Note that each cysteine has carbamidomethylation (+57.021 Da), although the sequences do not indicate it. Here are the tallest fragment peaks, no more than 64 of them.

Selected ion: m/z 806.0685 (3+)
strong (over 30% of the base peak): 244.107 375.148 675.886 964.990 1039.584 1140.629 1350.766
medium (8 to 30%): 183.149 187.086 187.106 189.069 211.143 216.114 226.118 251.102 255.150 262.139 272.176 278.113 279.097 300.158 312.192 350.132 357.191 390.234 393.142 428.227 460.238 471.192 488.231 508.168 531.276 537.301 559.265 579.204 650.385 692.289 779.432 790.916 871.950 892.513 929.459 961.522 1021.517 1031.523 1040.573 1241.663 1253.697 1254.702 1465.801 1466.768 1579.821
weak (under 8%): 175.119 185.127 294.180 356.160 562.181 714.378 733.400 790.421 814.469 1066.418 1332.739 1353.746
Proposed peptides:
- MGWLADYNDPITFLELFKDK [99%]
Theoretical neutral mass: 2415.1821 Da; Mass error: +0.7 ppm; Matched intensity: 83%; Bonds covered: 17 of 19; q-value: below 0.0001; Protein: Oligopeptide ABC transporter (Binding lipoprotein) (BATR1942_03350, A0ABM5LUU7); Protein positions: 444-463; Protein's organism: Bacillus atrophaeus; Stretches of unproven order: M1-G2, D19-K20
Matched peaks:
262.14: y2 +DK
390.23: y3 +K
537.30: y4 +F
650.39: y5 +L
779.43: y6 +E
892.51: y7 +L
1039.58: y8 +F
1140.63: y9 +T
1253.70: y10 +I
1350.77: y11 +P
675.89: y11++
1465.80: y12 +D
733.40: y12++
1579.82: y13 +N
790.42: y13++
871.95: y14++ +Y
929.46: y15++ +D
964.99: y16++ +A
1021.52: y17++ +L
189.07: b2 +MG
375.15: b3 +W
488.23: b4 +L
559.27: b5 +A
1066.42: b9
187.11: y3-NH3++
1332.74: y11-H2O
460.24: a4
531.28: a5
183.15: int. PI-CO
185.13: int. LA
211.14: int. PI
216.11: int. GW-CO
244.11: int. GW
251.10: int. DY-CO
278.11: int. YN
279.10: int. DY
294.18: int. PIT-H2O
312.19: int. PIT
350.13: int. ADY
357.19: int. GWL
393.14: int. DYN
428.23: int. GWLA
508.17: int. DYND
790.92: y13++ isotope
1254.70: y10 isotope

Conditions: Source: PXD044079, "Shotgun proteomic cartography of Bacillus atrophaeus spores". The sample material stems from Bacillus atrophaeus ATCC 9372. Experimental condition: strain: ATCC 9372; material: spores; extract: SDS-PAGE single band, trypsin digest. Cleaved with trypsin. Spectra from Q Exactive HF.